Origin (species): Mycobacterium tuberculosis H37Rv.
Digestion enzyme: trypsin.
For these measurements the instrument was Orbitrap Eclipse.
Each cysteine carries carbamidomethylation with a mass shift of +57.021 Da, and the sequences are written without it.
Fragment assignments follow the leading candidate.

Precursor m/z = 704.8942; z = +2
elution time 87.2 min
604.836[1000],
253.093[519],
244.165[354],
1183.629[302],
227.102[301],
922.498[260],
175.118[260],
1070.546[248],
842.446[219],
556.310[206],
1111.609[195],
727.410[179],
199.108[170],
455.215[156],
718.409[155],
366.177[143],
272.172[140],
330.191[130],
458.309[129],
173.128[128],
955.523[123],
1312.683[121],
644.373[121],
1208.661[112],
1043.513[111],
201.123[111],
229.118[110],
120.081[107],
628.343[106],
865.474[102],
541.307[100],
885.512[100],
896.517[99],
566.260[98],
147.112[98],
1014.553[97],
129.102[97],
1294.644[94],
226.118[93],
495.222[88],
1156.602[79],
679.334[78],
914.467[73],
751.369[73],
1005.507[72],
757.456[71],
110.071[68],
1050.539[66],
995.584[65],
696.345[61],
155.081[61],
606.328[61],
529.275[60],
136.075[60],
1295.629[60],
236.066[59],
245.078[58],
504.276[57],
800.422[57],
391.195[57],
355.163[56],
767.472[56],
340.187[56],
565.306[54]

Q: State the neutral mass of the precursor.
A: Neutral mass = 2 × (m/z − 1.00728) = 1407.774 Da.

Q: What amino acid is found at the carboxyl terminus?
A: Arginine (R).

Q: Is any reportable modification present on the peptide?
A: Nope.

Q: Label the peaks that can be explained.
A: a2 = 173.128, y1 = 175.118, b2 = 201.123, int PEQ = 355.163, y4 = 458.309, y10++ = 556.310, y11++ = 604.836, y6 = 644.373, y7 = 757.456, y8 = 885.512, y9 = 1014.553, y10 = 1111.609, y11 = 1208.661

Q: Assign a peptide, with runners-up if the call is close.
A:
1. TVPPEQIADLAVR [99%]
Looks chimeric with: DHIEAIANWDPK [z=2] - y1 = 147.112, y2 = 244.165, b2 = 253.093, b3 = 366.177, b4 = 495.222, b5 = 566.260, y8 = 914.467, y9 = 1043.513, y10 = 1156.602